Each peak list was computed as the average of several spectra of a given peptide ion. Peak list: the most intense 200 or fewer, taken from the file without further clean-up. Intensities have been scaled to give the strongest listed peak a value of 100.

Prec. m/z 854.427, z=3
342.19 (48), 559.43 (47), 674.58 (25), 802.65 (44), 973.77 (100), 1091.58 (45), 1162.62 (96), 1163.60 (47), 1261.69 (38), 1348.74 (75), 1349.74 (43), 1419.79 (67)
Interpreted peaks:
| m/z | ion |
|---|---|
| 342.19 | b3-NH3 |
| 559.43 | y4 |
| 674.58 | y5 |
| 802.65 | y15++ or y6 |
| 973.77 | y19++ |
| 1091.58 | y9 |
| 1162.62 | y10 |
| 1163.60 | y10 M+1 |
| 1261.69 | y11 |
| 1348.74 | y12 |
| 1349.74 | y12 M+1 |
| 1419.79 | y13 |
Best match: QMVQEGALTALASVADSSQDHFKK (highly likely)
Modifications: none
Theoretical neutral mass: 2560.2592 Da
Share of listed intensity explained: 100%
Bond coverage: 8 of 23

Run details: The sample analysed here came from Zea mays. Frag. method: HCD. Fragment m/z values are accurate only to about 0.5.